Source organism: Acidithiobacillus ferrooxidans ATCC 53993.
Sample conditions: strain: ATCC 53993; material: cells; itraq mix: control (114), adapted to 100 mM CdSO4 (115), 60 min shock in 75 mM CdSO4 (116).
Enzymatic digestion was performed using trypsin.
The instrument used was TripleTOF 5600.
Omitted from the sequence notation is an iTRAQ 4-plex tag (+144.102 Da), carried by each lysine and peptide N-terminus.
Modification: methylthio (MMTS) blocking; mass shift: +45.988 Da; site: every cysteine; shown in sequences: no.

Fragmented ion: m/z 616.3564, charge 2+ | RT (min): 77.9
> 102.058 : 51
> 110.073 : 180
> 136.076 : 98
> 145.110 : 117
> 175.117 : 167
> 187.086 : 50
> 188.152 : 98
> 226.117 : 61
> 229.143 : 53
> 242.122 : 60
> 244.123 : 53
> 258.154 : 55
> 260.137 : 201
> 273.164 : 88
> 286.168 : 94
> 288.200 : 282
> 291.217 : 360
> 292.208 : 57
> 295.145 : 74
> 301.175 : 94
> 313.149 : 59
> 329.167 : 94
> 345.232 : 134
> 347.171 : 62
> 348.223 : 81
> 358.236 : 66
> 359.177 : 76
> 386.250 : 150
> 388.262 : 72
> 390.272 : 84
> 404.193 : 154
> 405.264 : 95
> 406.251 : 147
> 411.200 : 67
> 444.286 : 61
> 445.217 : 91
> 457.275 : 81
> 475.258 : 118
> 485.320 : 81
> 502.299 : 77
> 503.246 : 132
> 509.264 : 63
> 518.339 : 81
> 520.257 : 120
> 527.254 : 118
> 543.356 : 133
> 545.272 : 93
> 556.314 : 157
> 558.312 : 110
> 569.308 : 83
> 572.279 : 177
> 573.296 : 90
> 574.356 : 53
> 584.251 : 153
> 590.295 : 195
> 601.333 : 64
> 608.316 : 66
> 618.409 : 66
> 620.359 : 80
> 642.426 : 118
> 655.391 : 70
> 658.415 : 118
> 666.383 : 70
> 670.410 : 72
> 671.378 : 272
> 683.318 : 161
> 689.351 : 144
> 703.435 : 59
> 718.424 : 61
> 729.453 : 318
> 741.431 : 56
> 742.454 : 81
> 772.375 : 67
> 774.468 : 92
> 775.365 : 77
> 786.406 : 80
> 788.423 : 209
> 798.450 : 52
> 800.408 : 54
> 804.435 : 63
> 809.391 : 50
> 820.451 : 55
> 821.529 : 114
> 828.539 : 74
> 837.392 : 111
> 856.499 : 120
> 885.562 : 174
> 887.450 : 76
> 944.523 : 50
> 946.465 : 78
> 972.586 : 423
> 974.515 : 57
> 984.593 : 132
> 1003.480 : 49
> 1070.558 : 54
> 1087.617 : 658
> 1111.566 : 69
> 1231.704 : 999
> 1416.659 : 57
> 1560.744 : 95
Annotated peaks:
cleaved tag: 145.110
y1: 175.117
b1: 260.137
y2: 288.200
b2: 347.171
b3: 404.193
y8-NH3^2: 406.251
y4: 444.286
y5: 543.356
b5-H2O: 572.279
b5: 590.295
y6: 642.426
b6: 689.351
y7: 729.453
b7: 788.423
y8: 828.539
y9: 885.562
b9: 944.523
y10: 972.586
prec: 1231.704
Best match: DSGVSVVVGLR
Estimated confidence: 0.99
Also possible: none
Modifications: only the fixed ones
Explained intensity: 35%
Backbone bonds with an ion: 9 of 10
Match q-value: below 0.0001
Stretches of unproven order: V8-G9